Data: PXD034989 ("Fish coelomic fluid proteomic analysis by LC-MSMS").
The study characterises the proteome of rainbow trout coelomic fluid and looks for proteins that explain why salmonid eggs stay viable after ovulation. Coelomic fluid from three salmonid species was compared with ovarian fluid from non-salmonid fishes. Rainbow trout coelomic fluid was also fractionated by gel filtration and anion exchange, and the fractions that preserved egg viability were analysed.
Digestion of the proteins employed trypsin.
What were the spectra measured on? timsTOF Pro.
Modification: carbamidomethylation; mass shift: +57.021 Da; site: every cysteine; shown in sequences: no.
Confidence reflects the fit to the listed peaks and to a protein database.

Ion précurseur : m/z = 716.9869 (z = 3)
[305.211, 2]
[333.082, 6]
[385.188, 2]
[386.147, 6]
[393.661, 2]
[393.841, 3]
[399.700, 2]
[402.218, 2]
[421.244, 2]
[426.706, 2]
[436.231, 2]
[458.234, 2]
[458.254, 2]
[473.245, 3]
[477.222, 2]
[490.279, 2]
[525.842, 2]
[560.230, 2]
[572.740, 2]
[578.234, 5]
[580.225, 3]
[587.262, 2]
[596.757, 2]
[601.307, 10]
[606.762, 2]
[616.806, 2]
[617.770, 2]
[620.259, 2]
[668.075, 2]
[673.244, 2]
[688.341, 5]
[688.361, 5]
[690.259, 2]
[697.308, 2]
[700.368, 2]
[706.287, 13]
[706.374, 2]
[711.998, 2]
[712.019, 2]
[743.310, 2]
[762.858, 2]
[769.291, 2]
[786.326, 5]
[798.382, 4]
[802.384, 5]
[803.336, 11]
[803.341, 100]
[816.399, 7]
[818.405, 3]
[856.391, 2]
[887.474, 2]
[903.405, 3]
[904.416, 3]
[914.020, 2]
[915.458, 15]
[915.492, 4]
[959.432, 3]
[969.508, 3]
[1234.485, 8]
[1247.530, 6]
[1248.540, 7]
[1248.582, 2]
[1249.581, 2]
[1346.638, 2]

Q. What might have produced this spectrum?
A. KCIAQSQVCDGVPQCQDR
Certainty: 0.99

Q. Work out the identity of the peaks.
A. 333.082 (internal-CDG), 385.188 (b3-NH3), 386.147 (internal-PQC), 393.661 (y6-NH3 2+), 399.700 (b7-H2O 2+), 402.218 (b3), 458.234 (b8 2+), 473.245 (b4), 560.230 (y4-H2O), 578.234 (y4), 587.262 (b10-NH3 2+), 601.307 (b5), 688.341 (b6), 706.287 (y5), 786.326 (y6-NH3), 798.382 (b7-H2O), 803.341 (y6), 816.399 (b7), 887.474 (a8), 915.458 (b8), 959.432 (y8), 1234.485 (y10), 1247.530 (b11), 1248.540 (b11 M+1), 1346.638 (b12)

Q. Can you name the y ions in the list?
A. y4, y5, y6, y8 and y10.

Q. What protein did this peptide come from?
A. Very low-density lipoprotein receptor-like (lrp13, A0A8C9ZWA4, Sander lucioperca), residues 226 to 243.

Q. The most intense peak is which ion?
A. At m/z 803.341: y6, corresponding to the last 6 residues (PQCQDR), charge 1+.

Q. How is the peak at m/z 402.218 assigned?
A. mz=402.218; ion=b3; description=the first 3 residues (KCI), charge 1+